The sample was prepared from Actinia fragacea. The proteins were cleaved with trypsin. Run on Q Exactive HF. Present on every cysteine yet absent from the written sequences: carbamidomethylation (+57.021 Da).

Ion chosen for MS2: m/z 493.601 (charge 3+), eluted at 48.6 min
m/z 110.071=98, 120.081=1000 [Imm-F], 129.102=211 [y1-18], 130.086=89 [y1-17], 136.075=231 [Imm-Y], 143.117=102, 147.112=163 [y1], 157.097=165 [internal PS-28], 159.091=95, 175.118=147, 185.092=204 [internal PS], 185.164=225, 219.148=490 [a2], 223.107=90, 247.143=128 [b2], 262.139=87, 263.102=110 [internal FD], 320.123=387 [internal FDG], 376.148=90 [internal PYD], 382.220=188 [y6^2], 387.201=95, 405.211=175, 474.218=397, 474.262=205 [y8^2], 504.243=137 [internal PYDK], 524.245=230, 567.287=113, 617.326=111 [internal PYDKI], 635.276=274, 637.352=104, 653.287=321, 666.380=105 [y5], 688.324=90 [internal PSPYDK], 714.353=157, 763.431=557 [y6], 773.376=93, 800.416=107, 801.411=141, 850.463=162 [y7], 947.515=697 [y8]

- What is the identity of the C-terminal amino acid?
  Lysine (K).

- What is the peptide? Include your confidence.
  VFDGIPSPYDKIK
How sure: almost certain, 99%

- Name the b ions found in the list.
  b2.

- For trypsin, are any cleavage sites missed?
  The chain stayed uncut after K11, which makes 1.

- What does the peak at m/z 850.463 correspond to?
  The peak at m/z 850.463 comes from y7, that is, the last 7 residues (SPYDKIK), charge 1+.

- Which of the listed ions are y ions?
  y1, y5, y6, y7 and y8.